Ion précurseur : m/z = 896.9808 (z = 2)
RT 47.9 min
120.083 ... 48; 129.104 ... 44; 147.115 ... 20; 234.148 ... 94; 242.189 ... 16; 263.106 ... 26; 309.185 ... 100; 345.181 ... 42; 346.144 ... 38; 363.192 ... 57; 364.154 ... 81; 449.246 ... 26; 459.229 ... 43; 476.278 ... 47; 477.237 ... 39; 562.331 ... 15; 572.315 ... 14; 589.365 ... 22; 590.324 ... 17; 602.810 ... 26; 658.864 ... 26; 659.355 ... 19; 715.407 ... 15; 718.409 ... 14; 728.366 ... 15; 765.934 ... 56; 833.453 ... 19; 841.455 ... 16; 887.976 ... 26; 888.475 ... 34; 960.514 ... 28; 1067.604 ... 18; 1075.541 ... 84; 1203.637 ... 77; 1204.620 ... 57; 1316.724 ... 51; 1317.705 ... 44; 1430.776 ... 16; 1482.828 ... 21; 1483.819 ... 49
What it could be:
1) FDTILKDNGAEIIESK, 0.99
Theoretical neutral mass: 1791.9254 Da
Mass error: +12.0 ppm
Intensity explained: 78%
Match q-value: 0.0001
Protein match: Small ribosomal subunit protein bS6 (rpsF, A0AAW9K7K6)
Protein positions: 29-44
Measured neutral mass: 1791.947 Da
Residues whose order the peaks leave open: F1-D2, K6-D7, N8-A10
Peak labels: 120.083: imm F | 129.104: y1-18 | 147.115: y1 | 234.148: y2 | 242.189: internal-LK | 263.106: b2 | 345.181: y3-18 | 346.144: b3-18 | 363.192: y3 | 364.154: b3 | 449.246: a4 | 459.229: b4-18 | 476.278: y4 | 477.237: b4 | 562.331: a5 | 572.315: b5-18 | 589.365: y5 | 590.324: b5 | 602.810: b11^2 | 658.864: y12^2 | 659.355: b12^2 | 715.407: y13^2 | 765.934: y14^2 | 833.453: b7 | 887.976: prec-18^2 | 888.475: prec-17^2 | 960.514: y9 | 1075.541: b10 | 1203.637: y11 | 1316.724: y12 | 1430.776: b13

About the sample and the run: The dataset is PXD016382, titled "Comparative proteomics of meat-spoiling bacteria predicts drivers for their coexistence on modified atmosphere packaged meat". Sample details: material: bacterial cells; medium: meat simulation medium; time: exponential growth phase. Protein cleavage by trypsin. Fragment spectra were generated by HCD and measured on Q Exactive HF-X.